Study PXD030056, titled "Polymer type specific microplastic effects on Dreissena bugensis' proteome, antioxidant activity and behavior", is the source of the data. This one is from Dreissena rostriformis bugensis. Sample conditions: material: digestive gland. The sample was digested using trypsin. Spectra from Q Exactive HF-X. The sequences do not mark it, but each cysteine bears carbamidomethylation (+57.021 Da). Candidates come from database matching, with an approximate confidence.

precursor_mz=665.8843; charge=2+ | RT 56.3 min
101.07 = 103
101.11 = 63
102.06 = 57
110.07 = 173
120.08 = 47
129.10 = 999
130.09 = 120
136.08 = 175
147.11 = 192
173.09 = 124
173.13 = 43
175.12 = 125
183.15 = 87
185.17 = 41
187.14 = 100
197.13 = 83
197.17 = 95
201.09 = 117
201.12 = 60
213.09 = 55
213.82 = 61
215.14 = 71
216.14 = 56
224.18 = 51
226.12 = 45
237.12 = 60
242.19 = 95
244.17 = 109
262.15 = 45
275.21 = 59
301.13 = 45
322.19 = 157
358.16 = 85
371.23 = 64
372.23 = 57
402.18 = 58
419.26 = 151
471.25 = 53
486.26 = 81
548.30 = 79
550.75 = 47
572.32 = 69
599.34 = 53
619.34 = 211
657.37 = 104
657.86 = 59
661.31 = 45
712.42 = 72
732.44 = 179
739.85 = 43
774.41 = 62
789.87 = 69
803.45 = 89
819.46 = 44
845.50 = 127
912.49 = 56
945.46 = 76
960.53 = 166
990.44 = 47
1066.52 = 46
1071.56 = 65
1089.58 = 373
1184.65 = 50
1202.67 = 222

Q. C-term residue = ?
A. Lysine, K.

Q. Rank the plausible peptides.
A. KLEDLIAEGSKK
Certainty: 99%

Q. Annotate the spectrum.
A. 147.11: y1, 275.21: y2, 419.26: y4, 548.30: y5, 619.34: y6, 845.50: y8, 960.53: y9, 1089.58: y10, 1202.67: y11, 242.19: b2, 371.23: b3, 486.26: b4, 599.34: b5, 712.42: b6, 912.49: b8, 1184.65: b11, 129.10: y1-H2O, 130.09: y1-NH3, 1071.56: y10-H2O, 224.18: b2-H2O, 101.11: a1, 657.37: p-NH3(2+), 358.16: int LED, 471.25: int LEDL, 102.06: immonium E